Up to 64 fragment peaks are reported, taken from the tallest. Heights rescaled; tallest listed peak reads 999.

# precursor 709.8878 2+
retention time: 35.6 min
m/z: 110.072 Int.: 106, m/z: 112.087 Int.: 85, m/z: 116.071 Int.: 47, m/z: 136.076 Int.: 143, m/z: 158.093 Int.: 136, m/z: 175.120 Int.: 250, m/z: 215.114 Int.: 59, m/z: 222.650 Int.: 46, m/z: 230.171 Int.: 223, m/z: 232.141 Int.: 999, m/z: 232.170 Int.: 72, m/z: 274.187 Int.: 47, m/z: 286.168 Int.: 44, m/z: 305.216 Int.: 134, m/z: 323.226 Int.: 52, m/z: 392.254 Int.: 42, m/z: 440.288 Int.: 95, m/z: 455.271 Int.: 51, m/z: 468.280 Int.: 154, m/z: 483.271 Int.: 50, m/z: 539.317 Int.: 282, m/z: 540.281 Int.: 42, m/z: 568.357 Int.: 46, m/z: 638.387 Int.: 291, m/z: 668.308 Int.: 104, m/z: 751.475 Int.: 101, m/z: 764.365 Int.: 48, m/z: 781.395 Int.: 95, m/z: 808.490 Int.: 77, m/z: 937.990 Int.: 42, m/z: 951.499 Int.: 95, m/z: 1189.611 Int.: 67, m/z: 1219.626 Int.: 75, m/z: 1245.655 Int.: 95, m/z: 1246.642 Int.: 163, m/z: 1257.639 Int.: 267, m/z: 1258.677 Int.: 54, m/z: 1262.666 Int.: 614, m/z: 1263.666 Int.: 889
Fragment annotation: 175.120: y1; 232.141: y2; 668.308: y6; 781.395: y7; 951.499: y9; 468.280: b1; 539.317: b2; 638.387: b3; 751.475: b4; 808.490: b5; 158.093: y1-NH3; 215.114: y2-NH3; 764.365: y7-NH3; 440.288: a1; 112.087: immonium R-NH3; 136.076: immonium Y; 305.216: whole tag
Assignment: [+304.2071]-YAVIGTYDGR (99%)
Calculated monoisotopic mass: 1417.7526 Da | Error: +5.9 ppm | Backbone bonds with an ion: 7 of 9 | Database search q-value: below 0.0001 | Source protein: WD repeat-containing protein 44 (Wdr44, Q6NVE8)

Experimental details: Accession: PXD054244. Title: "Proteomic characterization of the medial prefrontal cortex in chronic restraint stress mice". The material is from Mus musculus. Chronic restraint stress was used to model depression in mice, and proteins of the medial prefrontal cortex were compared between stressed and control mice by TMT-labelled quantitative proteomics. Differential proteins were analysed for functional enrichment, pointing to synaptic function, autophagy and Wnt2b/beta-catenin signalling. Sample details: material: medial prefrontal cortex. Enzyme: trypsin. These spectra were measured on Orbitrap Fusion Lumos.